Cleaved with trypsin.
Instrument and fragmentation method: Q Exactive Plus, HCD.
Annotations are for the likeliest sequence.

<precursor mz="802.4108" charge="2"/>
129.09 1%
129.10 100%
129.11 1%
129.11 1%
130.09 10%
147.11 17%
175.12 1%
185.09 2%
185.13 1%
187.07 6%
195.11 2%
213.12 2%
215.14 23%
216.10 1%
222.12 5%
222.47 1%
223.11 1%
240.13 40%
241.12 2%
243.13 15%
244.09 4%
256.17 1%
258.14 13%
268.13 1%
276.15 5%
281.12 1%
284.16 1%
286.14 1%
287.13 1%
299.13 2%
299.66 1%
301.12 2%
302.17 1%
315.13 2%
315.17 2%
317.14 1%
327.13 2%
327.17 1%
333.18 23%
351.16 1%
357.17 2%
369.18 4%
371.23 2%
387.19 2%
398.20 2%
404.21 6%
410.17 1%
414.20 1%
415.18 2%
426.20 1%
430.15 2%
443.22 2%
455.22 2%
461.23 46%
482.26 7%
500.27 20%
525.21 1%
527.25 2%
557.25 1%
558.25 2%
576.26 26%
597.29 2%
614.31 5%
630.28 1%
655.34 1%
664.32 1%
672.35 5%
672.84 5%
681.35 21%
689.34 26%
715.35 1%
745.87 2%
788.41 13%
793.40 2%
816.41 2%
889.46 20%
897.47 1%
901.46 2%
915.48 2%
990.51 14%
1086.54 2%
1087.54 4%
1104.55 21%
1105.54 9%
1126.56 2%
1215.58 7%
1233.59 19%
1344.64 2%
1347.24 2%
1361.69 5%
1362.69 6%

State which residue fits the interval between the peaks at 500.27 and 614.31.
The spacing comes out at 114.04. That corresponds to asparagine (N), residue mass 114.04.

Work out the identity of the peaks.
147.11: y_1
788.41: y_8
889.46: y_9
990.51: y_10
1104.55: y_11
1233.59: y_12
1361.69: y_13
681.35: y_13^2
745.87: y_14^2
243.13: b_2
371.23: b_3
500.27: b_4
614.31: b_5
816.41: b_7
129.10: y_1-18
130.09: y_1-17
1086.54: y_11-18
1215.58: y_12-18
672.35: y_13-18^2
672.84: y_13-17^2
482.26: b_4-18
597.29: b_5-17
215.14: a_2
793.40: p-18^2
244.09: int DGA
286.14: int IDG
299.13: int NTT-18
301.12: int DGAG
317.14: int NTT
357.17: int IDGA
369.18: int EKE-18
387.19: int EKE
1362.69: y_13 13C

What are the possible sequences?
IEKENTTIIDGAGDK (0.99)

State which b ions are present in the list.
b2, b3, b4, b5 and b7.

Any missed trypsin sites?
Yes, 1; the enzyme did not cut after K3.

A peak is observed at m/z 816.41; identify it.
The m/z 816.41 peak is b_7, meaning the first 7 residues (IEKENTT), charge 1+.

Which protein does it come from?
Chaperonin GroEL (groL1, A0A9W6LQP1, Methylocystis echinoides), residues 325 to 339 (not unique: other genes encoding it, 1).